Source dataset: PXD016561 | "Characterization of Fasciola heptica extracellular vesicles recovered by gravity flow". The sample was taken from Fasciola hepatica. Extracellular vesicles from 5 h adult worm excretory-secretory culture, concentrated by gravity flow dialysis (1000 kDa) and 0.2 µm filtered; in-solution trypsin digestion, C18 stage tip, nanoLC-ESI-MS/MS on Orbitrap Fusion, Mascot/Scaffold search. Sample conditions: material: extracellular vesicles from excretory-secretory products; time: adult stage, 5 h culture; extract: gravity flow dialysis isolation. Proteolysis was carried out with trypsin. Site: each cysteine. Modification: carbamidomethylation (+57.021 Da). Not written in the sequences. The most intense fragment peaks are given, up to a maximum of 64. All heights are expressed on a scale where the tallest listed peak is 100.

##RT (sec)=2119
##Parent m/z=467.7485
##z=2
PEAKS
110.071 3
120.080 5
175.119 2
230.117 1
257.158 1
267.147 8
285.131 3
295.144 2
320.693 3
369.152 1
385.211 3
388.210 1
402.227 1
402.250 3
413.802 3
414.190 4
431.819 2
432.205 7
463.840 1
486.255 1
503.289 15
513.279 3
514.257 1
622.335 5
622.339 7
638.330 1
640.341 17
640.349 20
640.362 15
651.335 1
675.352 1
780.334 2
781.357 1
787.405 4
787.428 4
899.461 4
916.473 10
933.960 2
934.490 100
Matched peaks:
Imm-H	110.071
Imm-F	120.080
y1	175.119
y2-NH3	257.158
a2	267.147
b2	295.144
y6-H2O++	385.211
y3	402.250
b3-H2O	414.190
b3	432.205
y4	503.289
y5-H2O	622.339
y5	640.349
y6	787.428
precursor	934.490
Putative peptide: FFHTQVR
Confidence in the match: 0.99
Matched intensity: 68% | Observed mass: 933.482 Da | Residues the ladder does not order: Q5-V6